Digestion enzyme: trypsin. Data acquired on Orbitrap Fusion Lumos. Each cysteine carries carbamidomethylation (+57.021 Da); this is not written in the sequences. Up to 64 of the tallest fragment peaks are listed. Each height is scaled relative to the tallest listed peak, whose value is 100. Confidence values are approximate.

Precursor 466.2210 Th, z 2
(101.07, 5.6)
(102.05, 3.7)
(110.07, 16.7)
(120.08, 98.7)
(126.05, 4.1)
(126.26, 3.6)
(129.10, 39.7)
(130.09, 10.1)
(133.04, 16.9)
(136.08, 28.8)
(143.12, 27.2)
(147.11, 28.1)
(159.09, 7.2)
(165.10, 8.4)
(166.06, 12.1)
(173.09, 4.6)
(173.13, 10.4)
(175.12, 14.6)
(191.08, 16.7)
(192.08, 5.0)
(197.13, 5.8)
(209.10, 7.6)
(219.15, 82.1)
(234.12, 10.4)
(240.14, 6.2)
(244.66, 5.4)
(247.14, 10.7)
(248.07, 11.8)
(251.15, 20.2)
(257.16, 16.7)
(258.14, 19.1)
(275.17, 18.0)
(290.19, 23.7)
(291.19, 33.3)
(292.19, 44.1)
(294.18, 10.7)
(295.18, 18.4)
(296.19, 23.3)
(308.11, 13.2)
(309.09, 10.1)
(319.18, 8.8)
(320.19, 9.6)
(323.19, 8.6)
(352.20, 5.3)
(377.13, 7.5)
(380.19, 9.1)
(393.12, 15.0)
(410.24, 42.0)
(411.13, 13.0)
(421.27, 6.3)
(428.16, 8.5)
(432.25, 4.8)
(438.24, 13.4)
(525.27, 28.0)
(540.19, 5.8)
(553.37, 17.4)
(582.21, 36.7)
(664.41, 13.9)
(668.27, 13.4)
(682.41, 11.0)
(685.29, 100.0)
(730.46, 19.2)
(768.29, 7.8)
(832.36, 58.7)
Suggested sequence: VFCSYQK
Confidence: near certain, 99%
Also possible: n/a
Modified residues: only the fixed ones; Chemical formula: C42H62N10O12S; Calculated mass: 930.4269 Da; Precursor mass error: +0.5 ppm; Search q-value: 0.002; Measured neutral mass: 930.427 Da; Order not shown by the fragments: none
Peak identities: 101.07 immonium Q, 120.08 immonium F, 129.10 y1-H2O, 130.09 y1-NH3, 133.04 immonium C(cam), 136.08 immonium Y, 147.11 y1, 219.15 a2, 247.14 b2, 248.07 int. CS, 257.16 y2-H2O, 258.14 y2-NH3, 275.17 y2, 308.11 int. FC, 393.12 int. CSY-H2O, 411.13 int. CSY, 438.24 y3, 525.27 y4, 668.27 y5-NH3, 685.29 y5, 832.36 y6